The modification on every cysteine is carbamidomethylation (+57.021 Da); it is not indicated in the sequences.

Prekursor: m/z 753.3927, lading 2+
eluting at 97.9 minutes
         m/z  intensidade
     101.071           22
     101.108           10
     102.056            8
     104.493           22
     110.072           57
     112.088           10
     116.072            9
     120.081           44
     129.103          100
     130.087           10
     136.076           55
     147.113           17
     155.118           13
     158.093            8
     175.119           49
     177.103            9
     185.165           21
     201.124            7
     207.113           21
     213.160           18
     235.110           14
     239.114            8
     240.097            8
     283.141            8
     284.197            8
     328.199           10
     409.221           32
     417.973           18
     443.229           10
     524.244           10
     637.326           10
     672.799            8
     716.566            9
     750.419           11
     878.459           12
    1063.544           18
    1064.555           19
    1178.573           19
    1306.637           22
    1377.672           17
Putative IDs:
#1 KAGADGQQLLDAYR - 99%
Modified residues: none | Chemical formula: C64H104N20O22 | Intensity explained: 44% | Bond coverage: 10 of 13 | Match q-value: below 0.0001 | Species: Bordetella bronchiseptica | Measured neutral mass: 1504.771 Da
Matched peaks: 175.12 (y1 +R), 409.22 (y3 +AY), 524.24 (y4 +D), 637.33 (y5 +L), 750.42 (y6 +L), 878.46 (y7 +Q), 1063.54 (y9 +GQ), 1178.57 (y10 +D), 1306.64 (y12 +GA), 1377.67 (y13 +A), 328.20 (b4), 443.23 (b5 +D), 158.09 (y1-NH3), 101.11 (a1), 101.07 (Q immonium), 112.09 (R-NH3 immonium), 136.08 (Y immonium), 1064.56 (y9 13C)

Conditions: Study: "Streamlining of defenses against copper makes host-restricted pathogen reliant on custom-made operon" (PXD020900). Species: Bordetella bronchiseptica. The sample: material: cells; medium: Stainer-Scholte medium. The digest was prepared with trypsin. Acquisition was done on Q Exactive.